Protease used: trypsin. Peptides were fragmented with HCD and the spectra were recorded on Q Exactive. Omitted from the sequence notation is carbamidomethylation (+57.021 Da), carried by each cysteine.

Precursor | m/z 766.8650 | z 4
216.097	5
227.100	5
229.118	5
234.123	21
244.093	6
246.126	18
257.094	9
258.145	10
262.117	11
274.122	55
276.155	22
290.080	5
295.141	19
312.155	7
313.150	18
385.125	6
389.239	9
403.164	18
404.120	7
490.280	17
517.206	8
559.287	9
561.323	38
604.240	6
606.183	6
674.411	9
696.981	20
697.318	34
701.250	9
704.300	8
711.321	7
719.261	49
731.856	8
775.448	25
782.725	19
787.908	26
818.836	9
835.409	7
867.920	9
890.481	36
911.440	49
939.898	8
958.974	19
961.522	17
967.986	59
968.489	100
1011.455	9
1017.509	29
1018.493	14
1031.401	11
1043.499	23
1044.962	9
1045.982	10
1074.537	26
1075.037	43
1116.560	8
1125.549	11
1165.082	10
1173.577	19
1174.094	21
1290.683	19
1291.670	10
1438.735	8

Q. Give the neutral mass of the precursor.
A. It is 3063.431 Da, since (m/z − 1.00728) × 4 gives that value.

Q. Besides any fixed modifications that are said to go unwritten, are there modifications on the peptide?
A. Yes, as follows: a diglycine remnant of ubiquitin on K17.

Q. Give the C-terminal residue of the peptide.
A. Lysine (K).

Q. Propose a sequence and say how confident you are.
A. LCENSDPTNVLSCHFSK(gg)ADTIATIEK
Confidence: 99%
Other contenders: none close

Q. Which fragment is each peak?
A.
* 276.155 = y2
* 389.239 = y3
* 490.280 = y4
* 561.323 = y5
* 674.411 = y6
* 775.448 = y7
* 890.481 = y8
* 961.522 = y9
* 1290.683 = y11
* 787.908 = y13^2
* 867.920 = y14^2
* 911.440 = y15^2
* 967.986 = y16^2
* 1017.509 = y17^2
* 1074.537 = y18^2
* 1173.577 = y20^2
* 782.725 = y20^3
* 274.122 = b2
* 403.164 = b3
* 517.206 = b4
* 604.240 = b5
* 719.261 = b6
* 1031.401 = b9
* 258.145 = y2-18
* 958.974 = y16-18^2
* 1116.560 = y19-17^2
* 1165.082 = y20-17^2
* 701.250 = b6-18
* 246.126 = a2
* 216.097 = int(TN)
* 244.093 = int(EN)
* 290.080 = int(CE)
* 295.141 = int(PTN-18)
* 313.150 = int(PTN)
* 385.125 = int(SCH)
* 404.120 = int(CEN)
* 968.489 = y16^2 M+1
* 1075.037 = y18^2 M+1

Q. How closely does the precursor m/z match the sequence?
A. +1.0 ppm, based on a calculated m/z of 766.8642.

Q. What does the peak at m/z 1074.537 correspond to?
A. m/z 1074.537 is assigned as y18^2, that is, the last 18 residues (NVLSCHFSKADTIATIEK), charge 2+.